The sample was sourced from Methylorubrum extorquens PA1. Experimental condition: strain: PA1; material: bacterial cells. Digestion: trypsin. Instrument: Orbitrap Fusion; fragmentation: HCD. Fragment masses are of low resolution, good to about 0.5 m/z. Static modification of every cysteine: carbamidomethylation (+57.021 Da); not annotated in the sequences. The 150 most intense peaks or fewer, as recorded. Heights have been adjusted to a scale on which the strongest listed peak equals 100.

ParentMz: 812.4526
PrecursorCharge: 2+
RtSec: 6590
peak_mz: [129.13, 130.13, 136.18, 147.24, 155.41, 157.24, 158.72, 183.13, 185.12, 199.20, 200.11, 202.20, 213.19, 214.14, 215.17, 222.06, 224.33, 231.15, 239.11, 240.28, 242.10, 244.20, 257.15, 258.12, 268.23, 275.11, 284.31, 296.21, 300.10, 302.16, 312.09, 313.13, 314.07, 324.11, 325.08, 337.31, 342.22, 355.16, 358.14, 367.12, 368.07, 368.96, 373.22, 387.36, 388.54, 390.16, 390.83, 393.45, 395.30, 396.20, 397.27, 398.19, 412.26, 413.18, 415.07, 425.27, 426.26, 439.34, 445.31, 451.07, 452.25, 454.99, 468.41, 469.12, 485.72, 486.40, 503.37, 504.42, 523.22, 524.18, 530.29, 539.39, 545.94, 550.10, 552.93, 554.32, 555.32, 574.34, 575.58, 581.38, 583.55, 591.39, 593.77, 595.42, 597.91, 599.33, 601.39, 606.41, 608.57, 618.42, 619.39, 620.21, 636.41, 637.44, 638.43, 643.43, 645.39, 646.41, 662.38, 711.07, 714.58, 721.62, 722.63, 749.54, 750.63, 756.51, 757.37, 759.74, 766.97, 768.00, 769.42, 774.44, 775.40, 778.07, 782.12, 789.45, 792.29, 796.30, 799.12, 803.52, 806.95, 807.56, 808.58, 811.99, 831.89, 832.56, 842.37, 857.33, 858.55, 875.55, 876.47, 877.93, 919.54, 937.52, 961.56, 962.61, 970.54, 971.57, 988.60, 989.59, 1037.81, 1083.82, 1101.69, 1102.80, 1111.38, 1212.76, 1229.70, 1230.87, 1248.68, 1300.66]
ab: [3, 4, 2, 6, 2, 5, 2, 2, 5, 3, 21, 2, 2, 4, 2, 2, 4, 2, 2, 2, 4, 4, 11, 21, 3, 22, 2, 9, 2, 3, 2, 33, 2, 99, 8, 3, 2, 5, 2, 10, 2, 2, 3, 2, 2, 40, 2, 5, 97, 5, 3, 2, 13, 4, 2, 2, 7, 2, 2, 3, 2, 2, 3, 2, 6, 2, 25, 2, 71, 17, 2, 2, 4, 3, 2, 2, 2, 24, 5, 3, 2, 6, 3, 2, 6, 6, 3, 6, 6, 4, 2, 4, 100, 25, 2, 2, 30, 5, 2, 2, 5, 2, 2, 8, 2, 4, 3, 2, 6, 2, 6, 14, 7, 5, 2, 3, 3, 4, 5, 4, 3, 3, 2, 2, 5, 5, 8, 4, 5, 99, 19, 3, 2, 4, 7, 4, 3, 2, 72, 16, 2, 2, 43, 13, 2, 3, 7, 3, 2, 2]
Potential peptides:
#1 [Gln->pyro-Glu]-QVLAQLITEAALDQK (0.99)
Modified residues: cyclisation to pyroglutamate on the N-terminus | Monoisotopic mass: 1622.8879 Da | Observed mass: 1622.891 Da | Residues the ladder does not order: Q1-L3
Peak annotations:
m/z 147.24: y1
m/z 275.11: y2
m/z 390.16: y3
m/z 503.37: y4
m/z 574.34: y5
m/z 645.39: y6
m/z 774.44: y7
m/z 875.55: y8
m/z 988.60: y9
m/z 1101.69: y10
m/z 1229.70: y11
m/z 324.11: b3
m/z 395.30: b4
m/z 523.22: b5
m/z 636.41: b6
m/z 749.54: b7
m/z 129.13: y1-H2O
m/z 130.13: y1-NH3
m/z 257.15: y2-H2O
m/z 258.12: y2-NH3
m/z 373.22: y3-NH3
m/z 756.51: y7-H2O
m/z 970.54: y9-H2O
m/z 618.42: b6-H2O
m/z 832.56: b8-H2O
m/z 961.56: b9-H2O
m/z 183.13: a2
m/z 296.21: a3
m/z 367.12: a4
m/z 396.20: b4 isotope
m/z 504.42: y4 isotope
m/z 524.18: b5 isotope
m/z 637.44: b6 isotope
m/z 646.41: y6 isotope
m/z 750.63: b7 isotope
m/z 775.40: y7 isotope
m/z 876.47: y8 isotope
m/z 989.59: y9 isotope
m/z 1102.80: y10 isotope
m/z 1230.87: y11 isotope